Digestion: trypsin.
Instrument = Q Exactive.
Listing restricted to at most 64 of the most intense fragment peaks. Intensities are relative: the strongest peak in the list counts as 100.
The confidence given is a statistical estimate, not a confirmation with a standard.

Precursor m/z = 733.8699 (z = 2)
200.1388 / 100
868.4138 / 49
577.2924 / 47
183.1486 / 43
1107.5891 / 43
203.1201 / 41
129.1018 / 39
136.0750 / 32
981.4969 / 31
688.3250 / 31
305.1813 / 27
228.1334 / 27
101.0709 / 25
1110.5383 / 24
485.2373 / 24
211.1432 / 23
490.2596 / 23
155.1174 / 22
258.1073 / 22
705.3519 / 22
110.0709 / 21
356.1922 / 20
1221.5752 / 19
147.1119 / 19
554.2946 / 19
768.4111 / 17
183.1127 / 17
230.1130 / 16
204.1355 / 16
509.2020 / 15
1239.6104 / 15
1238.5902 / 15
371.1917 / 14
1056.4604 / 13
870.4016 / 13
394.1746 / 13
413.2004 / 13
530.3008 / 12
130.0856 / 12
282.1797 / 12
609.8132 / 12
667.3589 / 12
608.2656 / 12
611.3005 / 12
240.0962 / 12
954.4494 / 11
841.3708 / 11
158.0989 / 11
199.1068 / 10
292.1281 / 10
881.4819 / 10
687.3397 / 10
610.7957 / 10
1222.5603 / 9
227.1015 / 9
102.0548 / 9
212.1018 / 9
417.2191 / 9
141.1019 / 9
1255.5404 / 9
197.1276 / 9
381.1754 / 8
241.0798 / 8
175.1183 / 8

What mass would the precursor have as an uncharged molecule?
Computed: 1465.725 Da. Method: (m/z − 1.00728) × 2.

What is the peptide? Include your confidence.
MVEPELTHLNQR (0.90)

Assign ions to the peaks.
101.0709 imm. Q; 102.0548 imm. E; 110.0709 imm. H; 175.1183 y1; 203.1201 a2; 417.2191 y3; 530.3008 y4; 554.2946 y9++; 609.8132 y10-H2O++; 667.3589 y5; 768.4111 y6; 881.4819 y7; 1107.5891 y9
Probably mixed in: NIQELYQSGQTGK, charge 2, m/z 733.37; its peaks: 147.1119 y1; 228.1334 b2; 305.1813 y3; 356.1922 b3; 490.2596 y5; 577.2924 y6; 705.3519 y7; 868.4138 y8; 981.4969 y9; 1110.5383 y10; 1238.5902 y11